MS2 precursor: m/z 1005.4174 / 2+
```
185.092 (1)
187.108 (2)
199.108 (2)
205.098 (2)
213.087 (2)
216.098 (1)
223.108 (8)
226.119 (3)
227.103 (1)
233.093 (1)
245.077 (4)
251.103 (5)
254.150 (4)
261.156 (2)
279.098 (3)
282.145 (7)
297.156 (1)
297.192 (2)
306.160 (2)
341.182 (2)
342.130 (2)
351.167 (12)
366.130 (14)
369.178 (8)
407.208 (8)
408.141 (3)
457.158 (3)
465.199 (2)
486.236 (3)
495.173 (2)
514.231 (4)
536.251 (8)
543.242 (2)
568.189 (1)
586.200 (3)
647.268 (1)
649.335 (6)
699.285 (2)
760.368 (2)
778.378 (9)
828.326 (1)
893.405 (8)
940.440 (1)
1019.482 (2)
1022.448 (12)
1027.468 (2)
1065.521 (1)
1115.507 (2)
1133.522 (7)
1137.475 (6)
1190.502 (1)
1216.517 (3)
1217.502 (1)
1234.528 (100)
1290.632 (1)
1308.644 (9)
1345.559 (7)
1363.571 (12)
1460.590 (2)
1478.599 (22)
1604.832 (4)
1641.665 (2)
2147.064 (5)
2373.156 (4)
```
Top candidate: (-17.03)-QAVSYDEPDEDEIETMR
Confidence in the match: 99%
Mods: cyclisation to pyroglutamate on the N-terminus | Elemental formula: C83H124N20O36S | Theoretical neutral mass: 2008.8208 Da | Share of listed intensity explained: 85% | Backbone bonds with an ion: 13 of 16 | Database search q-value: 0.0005
Annotated peaks: {"PD-CO internal": 185.092, "VS internal": 187.108, "EP-CO internal": 199.108, "PD internal": 213.087, "SY-CO internal": 223.108, "EP internal": 227.103, "SY-H2O internal": 233.093, "DE internal": 245.077, "SY internal": 251.103, "a3": 254.150, "YD internal": 279.098, "b3": 282.145, "y2": 306.160, "a4": 341.182, "DEP internal": 342.130, "b4-H2O": 351.167, "SYD internal": 366.130, "b4": 369.178, "y3": 407.208, "YDE internal": 408.141, "DEPD internal": 457.158, "VSYD internal": 465.199, "SYDE internal": 495.173, "b5-H2O": 514.231, "y4": 536.251, "PDEDE internal": 586.200, "b6": 647.268, "y5": 649.335, "PDEDEI internal": 699.285, "y6-H2O": 760.368, "y6": 778.378, "y7": 893.405, "y8": 1022.448, "y9": 1137.475, "y10-H2O": 1216.517, "y10-NH3": 1217.502, "y10": 1234.528, "y11-H2O": 1345.559, "y11": 1363.571, "y12-H2O": 1460.590, "y12": 1478.599, "y13": 1641.665}

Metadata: This one is from Saccharomyces cerevisiae. The sample: material: affinity pull-down eluate. The digestion used trypsin. MS used: Orbitrap Fusion Lumos. Multiply charged fragments may be listed at their singly charged m/z, since the data were charge-deconvoluted.